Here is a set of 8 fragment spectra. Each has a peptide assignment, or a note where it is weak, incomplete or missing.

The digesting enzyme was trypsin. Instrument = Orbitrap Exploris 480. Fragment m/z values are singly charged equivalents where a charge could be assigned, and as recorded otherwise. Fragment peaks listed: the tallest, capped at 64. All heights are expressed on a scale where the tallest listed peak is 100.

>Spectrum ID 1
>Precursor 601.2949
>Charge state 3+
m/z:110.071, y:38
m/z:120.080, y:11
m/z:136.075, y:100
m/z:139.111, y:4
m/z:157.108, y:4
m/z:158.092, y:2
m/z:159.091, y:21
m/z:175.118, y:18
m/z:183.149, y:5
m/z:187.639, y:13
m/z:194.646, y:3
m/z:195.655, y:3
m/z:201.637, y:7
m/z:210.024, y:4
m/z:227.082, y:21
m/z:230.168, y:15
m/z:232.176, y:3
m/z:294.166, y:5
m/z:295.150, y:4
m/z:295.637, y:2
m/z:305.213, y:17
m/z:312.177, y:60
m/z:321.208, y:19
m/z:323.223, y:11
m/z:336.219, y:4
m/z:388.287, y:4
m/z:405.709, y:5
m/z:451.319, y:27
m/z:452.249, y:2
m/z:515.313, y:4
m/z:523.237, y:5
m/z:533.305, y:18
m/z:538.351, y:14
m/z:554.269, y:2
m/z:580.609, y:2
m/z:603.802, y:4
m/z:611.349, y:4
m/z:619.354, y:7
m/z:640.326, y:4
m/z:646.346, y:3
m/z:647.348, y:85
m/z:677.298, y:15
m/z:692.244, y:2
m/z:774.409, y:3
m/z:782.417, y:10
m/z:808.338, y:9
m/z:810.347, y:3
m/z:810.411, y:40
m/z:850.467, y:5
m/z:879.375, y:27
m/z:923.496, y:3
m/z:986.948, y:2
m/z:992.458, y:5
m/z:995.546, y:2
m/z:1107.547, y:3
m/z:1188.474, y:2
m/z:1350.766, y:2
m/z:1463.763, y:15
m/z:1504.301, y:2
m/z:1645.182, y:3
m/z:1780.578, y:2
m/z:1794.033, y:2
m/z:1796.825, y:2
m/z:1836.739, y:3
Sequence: [TMTpro]-PMNYLAMSYDHR - almost certain
Labelled peaks: 175.12 is y1 +R, 312.18 is y2 +H, 295.64 is y4^2 +YD, 677.30 is y5 +S, 808.34 is y6 +M, 879.38 is y7 +A, 992.46 is y8 +L, 533.31 is b2 +[TMTpro]-PM, 647.35 is b3 +N, 810.41 is b4 +Y, 923.50 is b5 +L, 157.11 is y1-H2O, 158.09 is y1-NH3, 294.17 is y2-H2O, 295.15 is y2-NH3, 619.35 is a3, 782.42 is a4, 110.07 is H immonium, 136.08 is Y immonium, 305.21 is cleaved tag

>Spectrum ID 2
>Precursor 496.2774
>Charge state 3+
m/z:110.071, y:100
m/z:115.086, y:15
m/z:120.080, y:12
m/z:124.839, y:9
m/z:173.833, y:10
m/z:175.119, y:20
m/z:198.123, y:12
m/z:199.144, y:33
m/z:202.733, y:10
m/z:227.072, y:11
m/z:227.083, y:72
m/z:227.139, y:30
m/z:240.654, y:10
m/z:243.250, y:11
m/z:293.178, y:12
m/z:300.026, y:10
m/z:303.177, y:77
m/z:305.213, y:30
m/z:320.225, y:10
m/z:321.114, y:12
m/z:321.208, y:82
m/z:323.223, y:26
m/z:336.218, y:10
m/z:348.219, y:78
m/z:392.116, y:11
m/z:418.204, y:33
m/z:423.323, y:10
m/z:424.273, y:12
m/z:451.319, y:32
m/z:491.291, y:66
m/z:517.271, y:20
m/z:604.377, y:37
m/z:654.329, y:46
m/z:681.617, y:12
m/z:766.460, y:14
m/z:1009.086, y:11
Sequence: [TMTpro]-WILDHVDGAR as its M+1 isotope - almost certain
Labelled peaks: 175.12 is y1 +R, 303.18 is y3 +GA, 418.20 is y4 +D, 517.27 is y5 +V, 654.33 is y6 +H, 491.29 is b1 +[TMTpro]-W, 604.38 is b2 +I, 110.07 is H immonium, 305.21 is cleaved tag

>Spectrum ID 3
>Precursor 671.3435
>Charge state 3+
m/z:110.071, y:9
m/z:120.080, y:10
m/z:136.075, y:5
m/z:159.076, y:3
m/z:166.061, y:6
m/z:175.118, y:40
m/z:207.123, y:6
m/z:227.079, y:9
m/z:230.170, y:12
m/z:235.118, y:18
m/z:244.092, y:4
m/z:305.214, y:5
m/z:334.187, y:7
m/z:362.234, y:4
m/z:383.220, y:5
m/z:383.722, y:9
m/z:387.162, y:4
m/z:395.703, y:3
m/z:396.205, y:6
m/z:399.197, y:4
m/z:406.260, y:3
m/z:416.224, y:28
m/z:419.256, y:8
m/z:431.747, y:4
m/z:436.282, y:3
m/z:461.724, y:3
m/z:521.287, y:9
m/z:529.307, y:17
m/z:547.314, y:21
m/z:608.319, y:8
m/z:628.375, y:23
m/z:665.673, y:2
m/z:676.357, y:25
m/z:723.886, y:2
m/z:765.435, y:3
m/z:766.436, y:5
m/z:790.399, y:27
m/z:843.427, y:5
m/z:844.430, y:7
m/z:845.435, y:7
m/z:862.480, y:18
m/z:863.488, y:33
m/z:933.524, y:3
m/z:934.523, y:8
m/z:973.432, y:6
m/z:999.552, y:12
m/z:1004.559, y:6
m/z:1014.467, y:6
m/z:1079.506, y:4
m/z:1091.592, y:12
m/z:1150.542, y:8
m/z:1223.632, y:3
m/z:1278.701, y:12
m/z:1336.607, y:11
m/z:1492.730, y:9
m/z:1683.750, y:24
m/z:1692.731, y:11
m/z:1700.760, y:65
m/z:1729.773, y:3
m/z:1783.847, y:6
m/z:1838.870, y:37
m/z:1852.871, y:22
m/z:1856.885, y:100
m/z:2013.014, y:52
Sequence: [TMTpro]-GGQENMSAAPHVLPGSR - highly likely
Labelled peaks: 175.12 is y1 +R, 416.22 is y4 +PGS, 529.31 is y5 +L, 628.38 is y6 +V, 765.44 is y7 +H, 383.22 is y7^2, 862.48 is y8 +P, 431.75 is y8^2, 933.52 is y9 +A, 1004.56 is y10 +A, 1091.59 is y11 +S, 362.23 is b1 +[TMTpro]-G, 419.26 is b2 +G, 547.31 is b3 +Q, 676.36 is b4 +E, 790.40 is b5 +N, 1079.51 is b8 +MSA, 1150.54 is b9 +A, 399.20 is y4-NH3, 665.67 is parent-NH3^3, 334.19 is int(PHV), 110.07 is H immonium, 305.21 is cleaved tag

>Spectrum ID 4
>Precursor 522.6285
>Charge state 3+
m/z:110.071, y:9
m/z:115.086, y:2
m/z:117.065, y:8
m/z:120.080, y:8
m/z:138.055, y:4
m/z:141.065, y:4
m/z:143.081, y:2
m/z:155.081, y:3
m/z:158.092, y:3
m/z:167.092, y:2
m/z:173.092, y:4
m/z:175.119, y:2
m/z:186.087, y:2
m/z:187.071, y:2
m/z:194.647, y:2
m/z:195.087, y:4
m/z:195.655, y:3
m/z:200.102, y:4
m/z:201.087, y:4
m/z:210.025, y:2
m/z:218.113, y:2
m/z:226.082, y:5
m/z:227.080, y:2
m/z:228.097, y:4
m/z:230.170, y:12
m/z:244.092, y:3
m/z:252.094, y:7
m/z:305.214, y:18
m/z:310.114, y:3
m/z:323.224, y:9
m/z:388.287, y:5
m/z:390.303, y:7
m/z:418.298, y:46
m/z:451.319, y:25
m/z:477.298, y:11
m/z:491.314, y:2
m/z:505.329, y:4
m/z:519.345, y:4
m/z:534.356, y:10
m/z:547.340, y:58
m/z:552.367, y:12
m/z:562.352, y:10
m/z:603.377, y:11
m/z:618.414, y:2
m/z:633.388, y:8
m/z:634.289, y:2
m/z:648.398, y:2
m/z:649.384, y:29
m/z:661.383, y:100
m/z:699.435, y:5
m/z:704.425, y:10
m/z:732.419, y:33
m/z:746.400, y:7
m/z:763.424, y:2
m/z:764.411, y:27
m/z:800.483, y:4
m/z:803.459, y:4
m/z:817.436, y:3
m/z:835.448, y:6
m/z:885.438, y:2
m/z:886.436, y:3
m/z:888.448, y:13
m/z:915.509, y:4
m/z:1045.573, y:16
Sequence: [TMTpro]-LENAAD[Dehydrated]NTK[TMTpro] - more likely than not / [TMTpro]-LENAADNT[Dehydrated]K[TMTpro] - less likely
Positional isomers that this scan does not fully resolve.
Labelled peaks under the best match: 451.32 is y1 +K[TMTpro], 552.37 is y2 +T, 763.42 is y4 +D[Dehydrated]N, 418.30 is b1 +[TMTpro]-L, 547.34 is b2 +E, 661.38 is b3 +N, 732.42 is b4 +A, 803.46 is b5 +A, 534.36 is y2-H2O, 648.40 is y3-H2O, 649.38 is y3-NH3, 746.40 is y4-NH3, 817.44 is y5-NH3, 390.30 is a1, 519.35 is a2, 633.39 is a3, 704.43 is a4, 115.09 is int(AA-CO), 143.08 is int(AA), 158.09 is int(NA-CO), 186.09 is int(NA), 226.08 is int(EN-H2O), 244.09 is int(EN), 305.21 is cleaved tag

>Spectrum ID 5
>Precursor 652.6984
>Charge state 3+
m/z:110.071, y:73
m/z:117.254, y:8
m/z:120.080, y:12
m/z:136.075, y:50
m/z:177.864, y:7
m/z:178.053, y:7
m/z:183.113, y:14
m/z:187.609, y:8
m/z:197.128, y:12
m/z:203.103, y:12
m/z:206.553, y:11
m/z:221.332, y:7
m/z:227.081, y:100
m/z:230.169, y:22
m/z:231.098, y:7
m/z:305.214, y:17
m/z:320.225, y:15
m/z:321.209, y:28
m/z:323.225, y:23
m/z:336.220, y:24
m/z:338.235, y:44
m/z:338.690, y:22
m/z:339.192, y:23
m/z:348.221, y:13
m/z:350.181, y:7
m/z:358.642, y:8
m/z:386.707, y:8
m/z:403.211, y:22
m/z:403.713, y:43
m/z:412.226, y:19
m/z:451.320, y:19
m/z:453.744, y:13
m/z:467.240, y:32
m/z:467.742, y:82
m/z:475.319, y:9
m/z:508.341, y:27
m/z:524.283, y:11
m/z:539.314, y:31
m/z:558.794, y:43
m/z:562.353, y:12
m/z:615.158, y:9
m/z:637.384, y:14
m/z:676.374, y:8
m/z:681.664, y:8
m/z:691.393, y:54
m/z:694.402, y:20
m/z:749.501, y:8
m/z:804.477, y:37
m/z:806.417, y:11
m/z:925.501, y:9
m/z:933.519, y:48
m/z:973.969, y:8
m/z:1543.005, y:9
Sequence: [TMTpro]-GISELEVTEGEGK[TMTpro] - almost certain
Labelled peaks: 451.32 is y1 +K[TMTpro], 508.34 is y2 +G, 637.38 is y3 +E, 694.40 is y4 +G, 412.23 is y5^2 +E, 475.32 is b2 +[TMTpro]-GI, 562.35 is b3 +S, 691.39 is b4 +E, 804.48 is b5 +L, 933.52 is b6 +E, 339.19 is y4-NH3^2, 806.42 is y5-NH3, 403.71 is y5-NH3^2, 453.74 is y6-H2O^2, 305.21 is cleaved tag

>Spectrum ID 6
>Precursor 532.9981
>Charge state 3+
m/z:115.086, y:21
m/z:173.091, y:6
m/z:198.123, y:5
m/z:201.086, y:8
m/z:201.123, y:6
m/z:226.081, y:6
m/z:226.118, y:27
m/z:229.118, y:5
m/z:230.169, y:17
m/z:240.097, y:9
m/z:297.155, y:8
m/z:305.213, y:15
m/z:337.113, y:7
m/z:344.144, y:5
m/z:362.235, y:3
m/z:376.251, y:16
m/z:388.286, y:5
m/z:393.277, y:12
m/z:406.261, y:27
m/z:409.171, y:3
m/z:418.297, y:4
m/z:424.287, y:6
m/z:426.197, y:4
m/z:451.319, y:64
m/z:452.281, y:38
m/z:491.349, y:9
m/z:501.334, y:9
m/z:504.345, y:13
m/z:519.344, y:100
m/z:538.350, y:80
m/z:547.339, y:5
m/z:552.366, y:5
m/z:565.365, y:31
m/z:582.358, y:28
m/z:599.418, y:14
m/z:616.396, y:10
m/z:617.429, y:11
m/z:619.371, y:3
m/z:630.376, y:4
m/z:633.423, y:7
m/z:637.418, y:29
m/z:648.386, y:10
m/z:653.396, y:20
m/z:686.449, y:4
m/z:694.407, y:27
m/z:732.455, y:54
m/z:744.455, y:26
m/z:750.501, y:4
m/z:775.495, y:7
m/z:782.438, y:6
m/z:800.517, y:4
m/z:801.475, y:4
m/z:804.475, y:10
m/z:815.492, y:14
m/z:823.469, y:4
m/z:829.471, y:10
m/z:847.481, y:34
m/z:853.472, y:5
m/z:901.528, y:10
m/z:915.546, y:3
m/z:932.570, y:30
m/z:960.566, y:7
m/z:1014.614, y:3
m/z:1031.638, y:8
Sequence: AK[TMTpro]LDDLVSK[TMTpro] - almost certain
Labelled peaks: 451.32 is y1 +K[TMTpro], 538.35 is y2 +S, 637.42 is y3 +V, 750.50 is y4 +L, 504.35 is b2 +AK[TMTpro], 617.43 is b3 +L, 732.46 is b4 +D, 847.48 is b5 +D, 960.57 is b6 +L, 599.42 is b3-H2O, 829.47 is b5-H2O, 932.57 is a6, 344.14 is int(LDD), 305.21 is cleaved tag

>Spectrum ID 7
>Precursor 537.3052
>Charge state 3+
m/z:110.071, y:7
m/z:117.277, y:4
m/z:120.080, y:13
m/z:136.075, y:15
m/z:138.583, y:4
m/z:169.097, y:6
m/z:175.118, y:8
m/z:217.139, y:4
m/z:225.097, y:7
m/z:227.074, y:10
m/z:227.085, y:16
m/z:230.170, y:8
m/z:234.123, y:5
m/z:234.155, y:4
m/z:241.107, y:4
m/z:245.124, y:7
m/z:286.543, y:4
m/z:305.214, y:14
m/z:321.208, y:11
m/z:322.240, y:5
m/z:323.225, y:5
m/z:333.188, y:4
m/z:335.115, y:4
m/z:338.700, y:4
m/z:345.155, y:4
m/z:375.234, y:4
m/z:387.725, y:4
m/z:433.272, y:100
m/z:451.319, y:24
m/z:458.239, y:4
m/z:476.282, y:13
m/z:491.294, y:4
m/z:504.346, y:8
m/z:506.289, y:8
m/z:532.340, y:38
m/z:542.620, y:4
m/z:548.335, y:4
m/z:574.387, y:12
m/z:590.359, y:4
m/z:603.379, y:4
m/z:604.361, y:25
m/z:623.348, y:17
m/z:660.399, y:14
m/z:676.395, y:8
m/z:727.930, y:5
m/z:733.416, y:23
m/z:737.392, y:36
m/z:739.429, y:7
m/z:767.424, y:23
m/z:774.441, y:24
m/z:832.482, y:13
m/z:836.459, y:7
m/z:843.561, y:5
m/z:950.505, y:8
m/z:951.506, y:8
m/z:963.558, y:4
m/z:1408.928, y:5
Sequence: [TMTpro]-QVQNVNFTLSR - almost certain
Labelled peaks: 175.12 is y1 +R, 375.23 is y3 +LS, 476.28 is y4 +T, 623.35 is y5 +F, 737.39 is y6 +N, 836.46 is y7 +V, 950.51 is y8 +N, 433.27 is b1 +[TMTpro]-Q, 532.34 is b2 +V, 660.40 is b3 +Q, 774.44 is b4 +N, 245.12 is y2-NH3, 504.35 is a2, 120.08 is F immonium, 305.21 is cleaved tag, 951.51 is y8 M+1

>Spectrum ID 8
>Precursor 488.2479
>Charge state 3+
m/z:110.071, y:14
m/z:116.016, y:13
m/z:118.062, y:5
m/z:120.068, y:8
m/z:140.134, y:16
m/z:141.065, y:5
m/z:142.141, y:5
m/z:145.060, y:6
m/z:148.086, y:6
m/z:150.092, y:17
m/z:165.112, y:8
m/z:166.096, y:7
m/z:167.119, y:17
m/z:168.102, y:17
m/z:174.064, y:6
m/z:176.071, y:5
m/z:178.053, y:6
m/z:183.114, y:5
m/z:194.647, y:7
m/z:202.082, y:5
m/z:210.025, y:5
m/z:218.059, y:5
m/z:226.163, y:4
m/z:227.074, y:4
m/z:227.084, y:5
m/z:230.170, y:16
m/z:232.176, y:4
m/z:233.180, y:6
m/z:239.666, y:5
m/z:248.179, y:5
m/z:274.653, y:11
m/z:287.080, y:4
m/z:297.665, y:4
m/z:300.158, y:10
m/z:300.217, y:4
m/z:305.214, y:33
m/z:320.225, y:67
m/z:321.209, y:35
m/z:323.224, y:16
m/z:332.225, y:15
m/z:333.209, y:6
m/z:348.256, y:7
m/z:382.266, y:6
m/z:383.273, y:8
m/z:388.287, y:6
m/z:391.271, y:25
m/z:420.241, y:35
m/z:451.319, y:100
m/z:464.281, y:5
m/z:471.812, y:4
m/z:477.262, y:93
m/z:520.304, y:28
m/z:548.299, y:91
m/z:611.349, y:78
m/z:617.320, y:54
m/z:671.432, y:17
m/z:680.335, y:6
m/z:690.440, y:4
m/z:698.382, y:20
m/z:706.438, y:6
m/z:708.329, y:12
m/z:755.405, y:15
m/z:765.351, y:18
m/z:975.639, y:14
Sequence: [TMTpro]-N[Deamidated]GAC[Carbamidomethyl]GSC[Carbamidomethyl]K[TMTpro] - almost certain
Labelled peaks: 451.32 is y1 +K[TMTpro], 226.16 is y1^2, 611.35 is y2 +C[Carbamidomethyl], 698.38 is y3 +S, 755.41 is y4 +G, 420.24 is b1 +[TMTpro]-N[Deamidated], 477.26 is b2 +G, 548.30 is b3 +A, 708.33 is b4 +C[Carbamidomethyl], 765.35 is b5 +G, 297.67 is y2-NH3^2, 520.30 is a3, 680.34 is a4, 145.06 is int(GS), 218.06 is int(C[Carbamidomethyl]G), 305.21 is cleaved tag